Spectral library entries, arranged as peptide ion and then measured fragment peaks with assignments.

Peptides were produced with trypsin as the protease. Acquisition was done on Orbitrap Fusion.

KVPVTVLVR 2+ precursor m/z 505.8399
783.505, int 100 (y7)
129.102, int 78
392.258, int 59 (y7(2+))
587.386, int 26 (y5)
247.621, int 19
228.170, int 16 (b2)
169.133, int 12 (int(VP-28))
197.128, int 12 (int(VP))
131.081, int 11
183.149, int 8
383.252, int 7 (y7-18(2+))
686.453, int 6 (y6)
175.118, int 6 (y1)
708.375, int 5
882.571, int 5 (y8)
354.692, int 5
159.076, int 5
417.281, int 5
244.092, int 5
284.160, int 4
435.230, int 4
210.160, int 3 (b2-18)
516.350, int 3
337.642, int 3
486.339, int 3 (y4)
482.253, int 3
604.288, int 3
173.128, int 3
441.792, int 3 (y8(2+))
216.097, int 2
674.275, int 2
387.271, int 2 (y3)
414.245, int 2
485.715, int 2
211.144, int 2 (b2-17)
679.368, int 2
629.434, int 2
1001.556, int 2
102.055, int 2
596.302, int 2
Estimated confidence: almost certain

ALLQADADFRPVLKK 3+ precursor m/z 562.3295
630.357, int 100 (y11(2+))
750.928, int 92 (y13(2+))
694.387, int 78 (y12(2+))
157.133, int 63 (a2)
685.875, int 52 (y12-17(2+))
185.128, int 39 (b2)
444.295, int 34 (y7(2+))
685.383, int 24 (y12-18(2+))
242.150, int 21 (int(LQ))
594.839, int 18 (y10(2+))
537.326, int 17 (y9(2+))
887.578, int 15 (y7)
1113.582, int 13
147.112, int 13 (y1)
1259.699, int 13 (y11)
718.380, int 11
500.955, int 9 (y13(3+))
298.212, int 8 (b3)
741.476, int 8
612.329, int 8 (b6)
275.207, int 8 (y2)
733.410, int 7
621.344, int 7
199.180, int 7
985.505, int 6
200.103, int 6 (int(QA))
768.904, int 6
313.188, int 5 (int(LQA))
741.920, int 5 (y13-18(2+))
1096.539, int 5
1188.664, int 5 (y10)
676.874, int 5
1241.660, int 5
221.127, int 5
614.277, int 5
253.190, int 5
762.375, int 5
1226.647, int 5
1073.636, int 5 (y9)
584.413, int 4 (y5)
Estimated confidence: almost certain

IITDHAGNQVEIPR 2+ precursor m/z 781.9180
173.449, int 100
912.487, int 92 (y8)
983.522, int 79 (y9)
668.833, int 70 (y12(2+))
560.797, int 63 (y10(2+))
272.171, int 60 (y2)
773.407, int 40 (p-17(2+))
1120.580, int 35 (y10)
199.180, int 32 (a2)
772.908, int 30 (p-18(2+))
651.344, int 29 (b6)
1178.575, int 27 (b11)
385.255, int 26 (y3)
1336.659, int 25 (y12)
552.311, int 24 (a5)
580.308, int 22 (b5)
725.878, int 21 (y13(2+)+i)
227.174, int 19 (b2)
1291.656, int 18 (b12)
950.467, int 17 (b9)
514.296, int 17 (y4)
855.466, int 15 (y7)
1320.651, int 15 (y12-17+i)
725.373, int 14 (y13(2+))
618.308, int 14 (y11(2+))
175.118, int 14 (y1)
613.366, int 14 (y5)
773.895, int 12
1319.638, int 10 (y12-17)
1235.603, int 10 (y11)
659.829, int 10 (y12-18(2+))
1049.547, int 9
1063.558, int 9
747.028, int 9
708.366, int 9 (b7)
951.488, int 8
822.406, int 8 (b8)
724.876, int 8
482.803, int 8
519.238, int 8
Estimated confidence: almost certain

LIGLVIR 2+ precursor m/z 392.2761
557.377, int 100 (y5)
199.180, int 53 (a2)
86.096, int 41 (immonium L/I)
670.460, int 12 (y6)
175.119, int 9 (y1)
227.175, int 7 (b2)
120.081, int 6
271.177, int 6 (y2-17)
387.272, int 6 (y3)
270.181, int 6 (int(GLV))
284.197, int 3 (b3)
319.111, int 3
500.355, int 3 (y4)
359.106, int 3
149.023, int 2
370.245, int 2 (y3-17)
288.203, int 2 (y2)
540.351, int 2 (y5-17)
379.209, int 2
623.277, int 2
383.266, int 1 (int(IGLV))
340.727, int 1
171.113, int 1 (int(IG))
158.092, int 1 (y1-17)
508.253, int 1
232.140, int 1
143.118, int 1 (int(IG-28))
185.165, int 1
Estimated confidence: almost certain

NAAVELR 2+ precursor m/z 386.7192
587.350, int 100 (y5)
158.092, int 78 (a2)
516.313, int 62 (y4)
288.203, int 59 (y2)
417.245, int 47 (y3)
186.087, int 41 (b2)
369.693, int 31
668.371, int 25
175.119, int 25 (y1)
334.690, int 24
141.066, int 22
88.039, int 15
257.124, int 14 (b3)
658.385, int 14 (y6)
252.134, int 14
87.055, int 12 (a1)
86.096, int 12 (immonium L/I)
223.071, int 10
120.081, int 10
113.071, int 9
129.102, int 9
240.097, int 8 (b3-17)
115.050, int 7
195.076, int 7
271.176, int 7 (y2-17)
258.660, int 6 (y4(2+))
198.087, int 6
136.075, int 6
339.682, int 5
169.060, int 5 (b2-17)
383.204, int 5
399.234, int 5 (y3-18)
171.113, int 5 (int(AV))
201.123, int 4
143.118, int 4 (int(AV-28))
310.176, int 4
300.155, int 4 (int(AVE))
382.208, int 4
115.086, int 4
299.171, int 4
Estimated confidence: almost certain